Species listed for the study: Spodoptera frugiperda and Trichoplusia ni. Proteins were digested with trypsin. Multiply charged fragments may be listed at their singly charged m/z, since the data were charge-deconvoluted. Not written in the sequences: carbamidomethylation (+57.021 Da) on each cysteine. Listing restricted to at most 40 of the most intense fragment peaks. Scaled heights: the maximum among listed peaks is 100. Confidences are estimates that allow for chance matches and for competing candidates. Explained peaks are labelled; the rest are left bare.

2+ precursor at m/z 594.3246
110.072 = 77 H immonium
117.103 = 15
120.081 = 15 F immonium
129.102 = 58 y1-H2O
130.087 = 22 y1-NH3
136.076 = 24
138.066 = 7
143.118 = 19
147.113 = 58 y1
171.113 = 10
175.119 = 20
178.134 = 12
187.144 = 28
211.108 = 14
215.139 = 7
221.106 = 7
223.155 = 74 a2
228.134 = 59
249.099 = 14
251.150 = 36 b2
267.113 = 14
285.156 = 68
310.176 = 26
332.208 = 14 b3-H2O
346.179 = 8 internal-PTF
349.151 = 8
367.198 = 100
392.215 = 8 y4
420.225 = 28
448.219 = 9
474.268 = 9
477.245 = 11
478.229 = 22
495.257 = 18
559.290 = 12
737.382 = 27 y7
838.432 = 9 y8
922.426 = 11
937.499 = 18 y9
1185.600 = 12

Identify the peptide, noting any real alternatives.
HIVTPTFSSAK
Conf.: 0.99
Other candidates: none found

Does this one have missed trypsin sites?
It has none.

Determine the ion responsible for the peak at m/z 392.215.
The peak at m/z 392.215 is assigned to y4, which represents the last 4 residues (SSAK), charge 1+.

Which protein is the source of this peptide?
unspecific monooxygenase (LOC118266763, A0A9R0D0K5, Spodoptera frugiperda), residues 136 to 146; the same sequence is also encoded elsewhere (other genes: 3).

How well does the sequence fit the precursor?
theoretical_mz=594.3246; error=0.0 ppm.